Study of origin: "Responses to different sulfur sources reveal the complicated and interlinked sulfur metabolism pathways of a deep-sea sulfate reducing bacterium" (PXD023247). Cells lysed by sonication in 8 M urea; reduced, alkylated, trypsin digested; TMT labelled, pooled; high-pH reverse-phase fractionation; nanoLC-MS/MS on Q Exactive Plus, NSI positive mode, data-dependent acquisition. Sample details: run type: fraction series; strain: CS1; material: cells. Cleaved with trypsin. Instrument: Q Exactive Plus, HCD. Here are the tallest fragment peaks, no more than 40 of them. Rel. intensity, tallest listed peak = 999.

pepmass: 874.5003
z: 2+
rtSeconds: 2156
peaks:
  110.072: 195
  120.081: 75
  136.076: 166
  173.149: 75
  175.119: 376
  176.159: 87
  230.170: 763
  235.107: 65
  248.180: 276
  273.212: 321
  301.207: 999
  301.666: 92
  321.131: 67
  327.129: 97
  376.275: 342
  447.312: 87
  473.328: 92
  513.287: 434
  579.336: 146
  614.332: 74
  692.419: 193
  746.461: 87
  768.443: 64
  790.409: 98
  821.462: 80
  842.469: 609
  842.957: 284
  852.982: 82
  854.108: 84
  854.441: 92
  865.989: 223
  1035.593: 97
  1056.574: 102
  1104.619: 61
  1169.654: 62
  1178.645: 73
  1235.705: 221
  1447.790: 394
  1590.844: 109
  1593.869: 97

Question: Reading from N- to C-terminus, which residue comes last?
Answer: Arginine, symbol R.

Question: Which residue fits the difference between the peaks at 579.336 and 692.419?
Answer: The two peaks differ by 113.083; this matches leucine or isoleucine (L/I), residue mass 113.084.

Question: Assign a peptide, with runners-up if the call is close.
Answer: (tmt)-APDTVTLELPAHVR
P(correct): 0.99
Runners-up: none in contention

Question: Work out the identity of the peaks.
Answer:
175.119 → y1 +R
579.336 → y5
692.419 → y6 +L
821.462 → y7 +E
1035.593 → y9 +TL
1235.705 → y11 +TV
1447.790 → y13 +PD
301.207 → b1 +(tmt)-A
513.287 → b3 +PD
614.332 → b4 +T
1056.574 → b8
1169.654 → b9 +L
273.212 → a1
865.989 → prec-NH3 2+
110.072 → Imm-H
230.170 → cleaved tag

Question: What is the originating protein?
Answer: Uncharacterized protein (DQK91_20435, A0A6P1ZC89), residues 4 to 17; number of other genes with the same peptide: 1.

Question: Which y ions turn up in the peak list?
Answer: y1, y5, y6, y7, y9, y11 and y13.

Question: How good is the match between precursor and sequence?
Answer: The calculated m/z equals 874.4988; accordingly, the error equals +1.7 ppm.